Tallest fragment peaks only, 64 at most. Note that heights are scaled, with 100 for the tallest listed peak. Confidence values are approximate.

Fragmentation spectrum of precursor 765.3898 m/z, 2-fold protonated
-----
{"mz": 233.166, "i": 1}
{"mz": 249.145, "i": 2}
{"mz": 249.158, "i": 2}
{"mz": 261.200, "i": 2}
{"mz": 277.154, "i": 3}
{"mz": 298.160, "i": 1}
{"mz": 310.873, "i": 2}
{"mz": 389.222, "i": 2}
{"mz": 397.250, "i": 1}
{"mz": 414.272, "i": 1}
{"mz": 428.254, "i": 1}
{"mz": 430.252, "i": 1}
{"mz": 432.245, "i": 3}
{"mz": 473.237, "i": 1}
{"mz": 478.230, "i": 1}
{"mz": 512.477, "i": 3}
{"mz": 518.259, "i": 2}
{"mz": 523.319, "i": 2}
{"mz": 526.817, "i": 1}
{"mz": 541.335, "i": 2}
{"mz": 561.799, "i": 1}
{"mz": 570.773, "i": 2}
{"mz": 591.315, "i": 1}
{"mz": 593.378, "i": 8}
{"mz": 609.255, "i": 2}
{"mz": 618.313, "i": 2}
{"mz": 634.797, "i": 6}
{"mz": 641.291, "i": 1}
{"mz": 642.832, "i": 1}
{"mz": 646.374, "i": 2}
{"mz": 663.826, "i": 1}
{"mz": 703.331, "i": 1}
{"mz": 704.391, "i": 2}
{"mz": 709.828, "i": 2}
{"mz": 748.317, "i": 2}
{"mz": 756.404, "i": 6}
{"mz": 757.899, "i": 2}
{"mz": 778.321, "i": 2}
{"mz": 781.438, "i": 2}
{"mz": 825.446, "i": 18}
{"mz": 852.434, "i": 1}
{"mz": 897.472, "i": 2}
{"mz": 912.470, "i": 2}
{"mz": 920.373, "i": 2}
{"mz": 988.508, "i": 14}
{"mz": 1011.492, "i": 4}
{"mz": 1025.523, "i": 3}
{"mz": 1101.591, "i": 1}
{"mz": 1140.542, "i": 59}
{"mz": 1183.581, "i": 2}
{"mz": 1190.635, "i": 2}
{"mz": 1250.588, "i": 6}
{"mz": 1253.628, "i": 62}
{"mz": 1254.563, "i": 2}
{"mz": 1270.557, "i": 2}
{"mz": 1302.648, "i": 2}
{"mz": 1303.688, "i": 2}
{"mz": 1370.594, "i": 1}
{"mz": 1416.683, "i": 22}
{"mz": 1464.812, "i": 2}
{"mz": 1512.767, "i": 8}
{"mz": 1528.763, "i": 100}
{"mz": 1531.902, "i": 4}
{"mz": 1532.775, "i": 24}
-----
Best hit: LYIDSYEK(hib)DVAK - uncertain / LYIDSYEKDVAK(hib) - outside chance
Observed mass: 1528.765 Da
Fragment assignments (first sequence):
  432.245 y4
  646.374 y5
  1025.523 y8
  1140.542 y9
  570.773 y9^2
  1253.628 y10
  1416.683 y11
  277.154 b2
  618.313 y10-H2O^2
  249.158 a2

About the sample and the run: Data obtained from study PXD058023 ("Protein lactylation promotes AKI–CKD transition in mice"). Sample origin: Mus musculus. Sample details: material: kidney. Protease used: trypsin. Acquisition was done on timsTOF Pro. Fragment peaks have been charge-reduced to 1+ wherever their charge could be determined.